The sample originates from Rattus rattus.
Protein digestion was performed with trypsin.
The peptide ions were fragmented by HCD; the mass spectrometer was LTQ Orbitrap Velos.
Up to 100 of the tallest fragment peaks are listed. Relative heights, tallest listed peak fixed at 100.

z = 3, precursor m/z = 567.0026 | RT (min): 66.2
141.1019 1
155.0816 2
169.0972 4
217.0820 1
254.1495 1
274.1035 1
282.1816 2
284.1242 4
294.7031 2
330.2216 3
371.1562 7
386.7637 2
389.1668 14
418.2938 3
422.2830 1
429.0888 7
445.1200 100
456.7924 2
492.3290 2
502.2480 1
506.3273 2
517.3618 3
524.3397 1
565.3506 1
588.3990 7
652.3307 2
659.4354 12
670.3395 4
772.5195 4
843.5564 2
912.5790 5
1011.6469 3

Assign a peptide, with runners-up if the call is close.
[+304.2054]-LVAALASVPALPGES
Reliability: near certain, 99%

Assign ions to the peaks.
  389.1668 y4
  502.2480 y5
  670.3395 y7
  418.2938 b1
  517.3618 b2
  588.3990 b3
  659.4354 b4
  772.5195 b5
  843.5564 b6
  217.0820 y2-H2O
  274.1035 y3-H2O
  371.1562 y4-H2O
  652.3307 y7-H2O
  912.5790 b7-H2O
  1011.6469 b8-H2O
  282.1816 int PAL
  284.1242 int PGE

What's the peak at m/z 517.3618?
m/z 517.3618 represents b2, namely the first 2 residues (LV), charge 1+.

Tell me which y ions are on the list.
y4, y5 and y7.